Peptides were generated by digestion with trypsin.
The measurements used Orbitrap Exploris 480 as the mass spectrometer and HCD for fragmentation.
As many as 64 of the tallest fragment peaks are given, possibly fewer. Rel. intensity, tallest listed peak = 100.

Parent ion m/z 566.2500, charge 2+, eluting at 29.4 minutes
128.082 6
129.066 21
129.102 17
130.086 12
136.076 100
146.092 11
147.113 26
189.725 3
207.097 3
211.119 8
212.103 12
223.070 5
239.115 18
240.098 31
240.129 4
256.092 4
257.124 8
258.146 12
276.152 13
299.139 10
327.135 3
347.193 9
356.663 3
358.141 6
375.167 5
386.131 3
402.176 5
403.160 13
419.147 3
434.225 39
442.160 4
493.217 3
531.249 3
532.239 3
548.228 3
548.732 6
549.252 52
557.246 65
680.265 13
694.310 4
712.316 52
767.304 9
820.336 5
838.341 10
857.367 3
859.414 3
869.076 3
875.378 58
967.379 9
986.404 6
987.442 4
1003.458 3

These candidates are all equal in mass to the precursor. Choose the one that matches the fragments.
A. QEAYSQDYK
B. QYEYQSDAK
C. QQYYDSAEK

C, namely QQYYDSAEK. How many b and y ions does each candidate match? 2 for A, 1 for B and 9 for C.

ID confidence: 99%
Assigned peaks:
- 147.113: y1+
- 276.152: y2+
- 347.193: y3+
- 434.225: y4+
- 549.252: y5+
- 712.316: y6+
- 356.663: y6++
- 875.378: y7+
- 257.124: b2+
- 129.102: y1-H2O+
- 130.086: y1-NH3+
- 258.146: y2-H2O+
- 694.310: y6-H2O+
- 857.367: y7-H2O+
- 986.404: y8-NH3+
- 493.217: y8-H2O++
- 239.115: b2-H2O+
- 240.098: b2-NH3+
- 402.176: b3-H2O+
- 403.160: b3-NH3+
- 680.265: b5-H2O+
- 767.304: b6-H2O+
- 838.341: b7-H2O+
- 967.379: b8-H2O+
- 557.246: p-H2O++
- 299.139: int YY-CO
- 327.135: int YY
- 442.160: int YYD
- 136.076: imm Y